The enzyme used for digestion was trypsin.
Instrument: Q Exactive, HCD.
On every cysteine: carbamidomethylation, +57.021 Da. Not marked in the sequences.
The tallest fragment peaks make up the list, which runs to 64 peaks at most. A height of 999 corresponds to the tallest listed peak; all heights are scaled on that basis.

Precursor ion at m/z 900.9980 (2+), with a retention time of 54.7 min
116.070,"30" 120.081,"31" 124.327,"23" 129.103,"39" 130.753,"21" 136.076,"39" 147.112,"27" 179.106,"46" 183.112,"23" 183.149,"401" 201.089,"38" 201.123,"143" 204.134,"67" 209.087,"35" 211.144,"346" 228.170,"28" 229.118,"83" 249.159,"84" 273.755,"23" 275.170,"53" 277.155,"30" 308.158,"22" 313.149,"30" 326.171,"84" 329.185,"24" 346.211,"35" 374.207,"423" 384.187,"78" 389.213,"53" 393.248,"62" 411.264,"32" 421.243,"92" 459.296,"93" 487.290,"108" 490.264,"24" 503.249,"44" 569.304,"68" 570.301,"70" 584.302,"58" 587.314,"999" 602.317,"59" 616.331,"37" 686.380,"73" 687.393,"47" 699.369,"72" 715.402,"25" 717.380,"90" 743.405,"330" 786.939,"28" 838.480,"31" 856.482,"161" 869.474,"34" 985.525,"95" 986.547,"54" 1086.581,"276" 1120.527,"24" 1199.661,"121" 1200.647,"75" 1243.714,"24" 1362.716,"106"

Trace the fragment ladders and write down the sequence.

For the precursor at m/z 900.9980 in charge state 2+, the neutral mass is 1799.981 Da.

The y series is read from the C-terminus and starts from water plus a proton (19.018):
y1 147.112: +128.094 = K
y2 204.134: +57.022 = G
y3 275.170: +71.036 = A
y4 389.213: +114.043 = N
y5 490.264: +101.051 = T
y6 587.314: +97.050 = P
y7 686.380: +99.066 = V
y8 743.405: +57.025 = G
y9 856.482: +113.077 = L/I
y10 985.525: +129.043 = E
y11 1086.581: +101.056 = T
y12 1199.661: +113.080 = L/I
y13 1362.716: +163.055 = Y
The last y ion falls 438.27 short of MH+, which corresponds to a gap of unknown composition

From a start of one proton (1.007), the b ions read from the N-terminal end:
b2 229.118: +228.111 = perhaps D + L/I, or E + V, or M + P (order unknown)
b3 326.171: +97.053 = P
b5 602.317: +276.146 = perhaps L/I + Y (order unknown)
b6 715.402: +113.085 = L/I

Given the precursor mass, the b ion at 326.171 and the y ion at 1362.716 break bonds that are 113.11 apart: L/I

The steps fix <gap 228.111>PLYLTELGVPTNAGK, where a mass stands for residues that they leave open. L stands for leucine or isoleucine, which have the same mass.

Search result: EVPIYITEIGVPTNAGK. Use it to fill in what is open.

- EV: calculated 228.111, observed 228.111
Peptide mass: 1799.967 Da (calculated).

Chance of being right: 0.90
Fragment ions: 129.103 -> y1-H2O | 136.076 -> immonium Y | 147.112 -> y1 | 183.149 -> internal PI-CO | 201.123 -> a2 | 204.134 -> y2 | 211.144 -> internal PI | 229.118 -> b2 | 249.159 -> internal IY-CO | 275.170 -> y3 | 277.155 -> internal IY | 308.158 -> b3-H2O | 313.149 -> internal PTN | 326.171 -> b3 | 374.207 -> internal PIY | 384.187 -> internal PTNA | 389.213 -> y4 | 421.243 -> b4-H2O | 487.290 -> internal PIYI | 490.264 -> y5 | 569.304 -> y6-H2O | 584.302 -> b5-H2O | 587.314 -> y6 | 602.317 -> b5 | 686.380 -> y7 | 715.402 -> b6 | 717.380 -> internal PIYITE | 743.405 -> y8 | 786.939 -> y15^2+ | 838.480 -> y9-H2O | 856.482 -> y9 | 985.525 -> y10 | 1086.581 -> y11 | 1199.661 -> y12 | 1362.716 -> y13